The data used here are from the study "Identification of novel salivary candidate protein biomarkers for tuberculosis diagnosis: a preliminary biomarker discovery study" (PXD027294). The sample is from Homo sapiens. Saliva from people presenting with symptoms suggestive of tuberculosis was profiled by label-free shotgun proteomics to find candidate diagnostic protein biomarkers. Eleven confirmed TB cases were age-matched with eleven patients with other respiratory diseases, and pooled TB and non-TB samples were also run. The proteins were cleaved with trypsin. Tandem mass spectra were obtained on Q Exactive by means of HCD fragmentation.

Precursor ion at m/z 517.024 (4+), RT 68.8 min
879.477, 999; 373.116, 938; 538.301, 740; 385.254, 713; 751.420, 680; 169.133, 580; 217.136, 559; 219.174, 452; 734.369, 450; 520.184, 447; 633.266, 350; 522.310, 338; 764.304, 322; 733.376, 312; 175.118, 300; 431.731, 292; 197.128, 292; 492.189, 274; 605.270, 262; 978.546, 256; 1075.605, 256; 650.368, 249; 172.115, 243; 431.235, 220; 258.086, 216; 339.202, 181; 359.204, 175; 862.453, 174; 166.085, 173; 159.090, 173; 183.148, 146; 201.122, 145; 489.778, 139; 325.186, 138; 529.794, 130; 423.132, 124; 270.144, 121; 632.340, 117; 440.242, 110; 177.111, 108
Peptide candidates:
1) MIPC[+57.0215]DFLIPVQTQHPIR, 99%
Modifications: carbamidomethylation on C4 | Molecular formula: C93H149N25O24S2 | Theoretical neutral mass: 2064.0649 Da | Matched intensity: 74% | Cleavages seen: 10 of 16 | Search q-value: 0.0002 | From protein: Glucose-6-phosphate isomerase (GPI, P06744) | Protein's organism: Homo sapiens | Precursor neutral mass: 2064.067 Da | Order not fixed by the main ion series: M1-P3, C4-F6, P15-I16
Identified fragments:
ion	m/z
y7	879.477
internal PC[+57.0215]D	373.116
y9(2+)	538.301
y3	385.254
y6	751.420
internal PV-CO	169.133
a2	217.136
internal PC[+57.0215]DF	520.184
internal PC[+57.0215]DFL	633.266
y4	522.310
b6	764.304
y1	175.118
y7-NH3(2+)	431.731
internal PV	197.128
y8	978.546
y9	1075.605
y5	650.368
y7-H2O(2+)	431.235
y9(3+)	359.204
y14(2+)	862.453
y8(2+)	489.778
internal PVQ	325.186
y9-NH3(2+)	529.794
internal C[+57.0215]DF	423.132
y7(2+)	440.242